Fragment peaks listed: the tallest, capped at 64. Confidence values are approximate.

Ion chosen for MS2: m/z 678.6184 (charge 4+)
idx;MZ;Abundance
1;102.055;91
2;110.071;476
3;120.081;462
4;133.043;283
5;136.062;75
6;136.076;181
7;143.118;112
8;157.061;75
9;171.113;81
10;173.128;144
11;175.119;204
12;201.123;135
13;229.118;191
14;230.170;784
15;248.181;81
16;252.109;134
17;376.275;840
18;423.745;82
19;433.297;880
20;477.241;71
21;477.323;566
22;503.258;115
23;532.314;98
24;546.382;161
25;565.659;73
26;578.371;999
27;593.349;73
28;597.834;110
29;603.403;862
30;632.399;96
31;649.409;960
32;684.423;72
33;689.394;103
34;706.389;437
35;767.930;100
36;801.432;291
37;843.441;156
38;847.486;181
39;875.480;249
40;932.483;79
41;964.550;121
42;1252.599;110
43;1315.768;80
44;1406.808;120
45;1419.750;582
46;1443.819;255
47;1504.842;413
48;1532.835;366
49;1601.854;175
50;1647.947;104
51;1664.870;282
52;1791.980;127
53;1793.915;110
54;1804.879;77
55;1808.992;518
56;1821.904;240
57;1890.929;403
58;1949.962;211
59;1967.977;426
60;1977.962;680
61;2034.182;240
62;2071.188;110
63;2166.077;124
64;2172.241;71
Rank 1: (tmt)-RFPRPVYC(cam)NLC(cam)ESSIGLGK(tmt) (good, 90%)
Modified residues: a TMT 6/10/11-plex tag on the N-terminus, carbamidomethylation on C8, carbamidomethylation on C11 and a TMT 6/10/11-plex tag on K19; Molecular formula: C114[13C]8H197N31[15N]2O32S2; Theoretical neutral mass: 2710.4453 Da; Mass error: -0.3 ppm; Matched intensity: 44%; Backbone bonds with an ion: 7 of 18; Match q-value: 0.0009; Protein match: Diacylglycerol kinase alpha (DGKA, P23743); Protein's organism: Homo sapiens; Observed mass: 2710.444 Da
Ion assignments: 433.297 (y2), 603.403 (y4), 376.275 (y1), 230.170 (intact tag), 1977.962 (b14-H2O), 1419.750 (b9), 120.081 (Imm-F), 1504.842 (a10), 1890.929 (b13-H2O), 1532.835 (b10), 133.043 (Imm-C(cam)), 1821.904 (b12), 136.076 (Imm-Y), 546.382 (y3), 2166.077 (b16), 1793.915 (a12), 102.055 (Imm-E), 1804.879 (b12-NH3)

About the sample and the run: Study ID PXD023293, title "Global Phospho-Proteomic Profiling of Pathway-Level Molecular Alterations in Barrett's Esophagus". organism=Homo sapiens. Sample conditions: material: esophageal biopsy; multiplexed: Barrett's esophagus, paired adjacent normal and non-Barrett's control biopsies. Digestion of the proteins employed trypsin. The instrument in this experiment was Q Exactive HF-X. Processing: isotope clusters collapsed and converted to charge 1; other peaks left as measured.